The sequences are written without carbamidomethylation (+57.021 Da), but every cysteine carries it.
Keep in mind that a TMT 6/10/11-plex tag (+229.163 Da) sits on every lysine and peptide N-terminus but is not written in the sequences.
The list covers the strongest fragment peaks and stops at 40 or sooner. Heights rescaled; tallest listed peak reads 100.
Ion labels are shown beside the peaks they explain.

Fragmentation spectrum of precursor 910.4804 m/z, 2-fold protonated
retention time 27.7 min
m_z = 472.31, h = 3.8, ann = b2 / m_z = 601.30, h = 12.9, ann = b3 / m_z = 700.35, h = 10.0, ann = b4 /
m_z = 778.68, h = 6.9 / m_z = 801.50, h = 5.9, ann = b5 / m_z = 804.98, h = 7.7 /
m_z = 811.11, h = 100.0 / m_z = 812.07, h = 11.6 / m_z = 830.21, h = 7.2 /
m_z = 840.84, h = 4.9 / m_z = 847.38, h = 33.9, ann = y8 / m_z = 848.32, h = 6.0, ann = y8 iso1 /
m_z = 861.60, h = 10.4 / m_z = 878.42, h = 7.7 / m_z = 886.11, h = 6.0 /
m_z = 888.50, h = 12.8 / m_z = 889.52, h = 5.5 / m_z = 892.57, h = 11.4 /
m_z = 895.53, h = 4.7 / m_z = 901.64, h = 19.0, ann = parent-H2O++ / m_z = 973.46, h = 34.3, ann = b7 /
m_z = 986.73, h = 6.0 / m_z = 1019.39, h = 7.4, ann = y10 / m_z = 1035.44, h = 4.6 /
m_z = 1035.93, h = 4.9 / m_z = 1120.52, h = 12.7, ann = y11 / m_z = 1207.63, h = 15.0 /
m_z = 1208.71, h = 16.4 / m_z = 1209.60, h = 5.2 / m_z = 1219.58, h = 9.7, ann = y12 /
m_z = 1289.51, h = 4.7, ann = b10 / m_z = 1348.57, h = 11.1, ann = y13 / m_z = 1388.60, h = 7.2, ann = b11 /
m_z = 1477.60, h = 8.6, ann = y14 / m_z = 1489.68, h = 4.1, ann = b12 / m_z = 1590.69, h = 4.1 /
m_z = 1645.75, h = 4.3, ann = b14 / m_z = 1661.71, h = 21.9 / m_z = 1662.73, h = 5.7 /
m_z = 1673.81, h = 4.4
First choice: LEEVTGDQMGVTGVR - 99%
Mods: only the fixed ones
Formula: C73[13C]4H131N20[15N]O27S
Monoisotopic mass: 1818.9349 Da
Share of listed intensity explained: 41%
Cleavages seen: 10 of 14
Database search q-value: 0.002
From protein: Thioredoxin reductase (trxB, P0A9P5)
Position in protein: 208-222
Measured neutral mass: 1818.946 Da
Peptide ends: one end was not made by the enzyme

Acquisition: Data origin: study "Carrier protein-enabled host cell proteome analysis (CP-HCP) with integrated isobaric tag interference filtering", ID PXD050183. Origin (species): Escherichia coli. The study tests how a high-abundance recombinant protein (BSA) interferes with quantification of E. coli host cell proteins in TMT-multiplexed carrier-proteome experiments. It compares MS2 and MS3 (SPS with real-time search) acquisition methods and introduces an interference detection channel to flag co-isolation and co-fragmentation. Digestion: trypsin. Fragmentation: CID; instrument: Orbitrap Fusion. Low-resolution MS/MS; allow 0.5 m/z on fragment masses.